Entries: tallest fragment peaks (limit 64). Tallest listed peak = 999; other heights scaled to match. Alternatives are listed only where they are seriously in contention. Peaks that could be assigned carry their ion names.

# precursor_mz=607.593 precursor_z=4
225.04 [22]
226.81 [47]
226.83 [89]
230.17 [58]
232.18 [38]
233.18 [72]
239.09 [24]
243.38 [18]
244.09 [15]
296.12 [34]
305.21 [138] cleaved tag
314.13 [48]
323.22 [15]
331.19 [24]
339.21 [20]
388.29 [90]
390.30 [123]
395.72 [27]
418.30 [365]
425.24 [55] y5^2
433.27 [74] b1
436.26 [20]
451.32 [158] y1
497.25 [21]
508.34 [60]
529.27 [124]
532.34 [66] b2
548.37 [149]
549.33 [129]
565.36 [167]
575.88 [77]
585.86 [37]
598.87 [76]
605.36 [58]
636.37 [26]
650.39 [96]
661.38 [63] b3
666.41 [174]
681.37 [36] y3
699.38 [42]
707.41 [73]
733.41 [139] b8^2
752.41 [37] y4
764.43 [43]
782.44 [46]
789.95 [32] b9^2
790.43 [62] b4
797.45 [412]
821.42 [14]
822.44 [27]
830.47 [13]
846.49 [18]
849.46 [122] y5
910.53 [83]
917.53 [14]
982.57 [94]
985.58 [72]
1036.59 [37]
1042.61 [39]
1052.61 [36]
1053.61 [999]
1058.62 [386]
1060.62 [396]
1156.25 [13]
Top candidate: [TMTpro]-QVEEAGDK[TMTpro]LPADDK[TMTpro] (90%)
Bonds covered: 9 of 13
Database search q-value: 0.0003
Measured neutral mass: 2426.343 Da
Order not fixed by the main ion series: A5-K8

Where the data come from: Protein cleavage by trypsin. The mass spectrometer was Orbitrap Fusion Lumos.